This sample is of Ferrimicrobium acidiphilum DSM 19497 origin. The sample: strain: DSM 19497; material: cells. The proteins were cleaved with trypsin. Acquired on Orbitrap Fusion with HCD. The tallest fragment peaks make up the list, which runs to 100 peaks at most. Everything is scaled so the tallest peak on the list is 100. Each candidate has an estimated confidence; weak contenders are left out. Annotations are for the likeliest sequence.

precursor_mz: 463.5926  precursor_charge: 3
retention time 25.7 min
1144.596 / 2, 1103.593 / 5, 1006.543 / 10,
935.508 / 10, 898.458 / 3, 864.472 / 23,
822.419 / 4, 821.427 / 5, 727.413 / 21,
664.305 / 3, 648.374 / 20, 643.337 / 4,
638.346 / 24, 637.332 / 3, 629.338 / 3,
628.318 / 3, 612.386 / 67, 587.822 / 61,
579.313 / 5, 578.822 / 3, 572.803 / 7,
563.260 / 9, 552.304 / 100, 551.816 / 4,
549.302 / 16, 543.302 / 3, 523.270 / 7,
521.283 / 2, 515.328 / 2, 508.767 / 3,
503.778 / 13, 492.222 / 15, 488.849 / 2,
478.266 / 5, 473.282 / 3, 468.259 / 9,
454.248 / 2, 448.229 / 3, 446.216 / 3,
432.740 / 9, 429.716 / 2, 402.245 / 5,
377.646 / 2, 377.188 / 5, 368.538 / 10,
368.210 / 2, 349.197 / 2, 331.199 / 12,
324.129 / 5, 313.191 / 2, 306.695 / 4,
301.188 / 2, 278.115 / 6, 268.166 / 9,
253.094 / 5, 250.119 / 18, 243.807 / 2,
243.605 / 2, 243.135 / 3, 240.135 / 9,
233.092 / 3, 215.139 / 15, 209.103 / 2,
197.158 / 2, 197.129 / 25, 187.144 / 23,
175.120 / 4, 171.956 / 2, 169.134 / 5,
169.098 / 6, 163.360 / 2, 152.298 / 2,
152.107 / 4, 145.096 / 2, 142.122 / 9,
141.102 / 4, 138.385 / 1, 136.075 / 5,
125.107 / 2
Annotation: 175.120: y1 +R, 402.245: y3 +LN, 515.328: y4 +L, 612.386: y5 +P, 306.695: y5(2+), 727.413: y6 +N(deam), 864.472: y7 +H, 432.740: y7(2+), 935.508: y8 +A, 468.259: y8(2+), 1006.543: y9 +A, 503.778: y9(2+), 1103.593: y10 +P, 552.304: y10(2+), 368.538: y10(3+), 587.822: y11(2+) +A, 638.346: y12(2+) +T, 215.139: b2 +LT, 579.313: y11-17(2+), 629.338: y12-18(2+), 197.129: b2-18, 268.166: b3-18, 187.144: a2, 141.102: internal-AP-28, 169.098: internal-AP, 209.103: internal-AH, 240.135: internal-APA, 253.094: internal-HN(deam), 324.129: internal-AHN(deam), 492.222: internal-PAAHN(deam)
Best hit: LTAPAAHN(deam)PLLNR (almost certain)
Mods: deamidation on N8
Chemical formula: C61H101N19O18
Precursor error: -0.9 ppm
Backbone bonds with an ion: 11 of 12
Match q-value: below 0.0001
Neutral mass: 1387.756 Da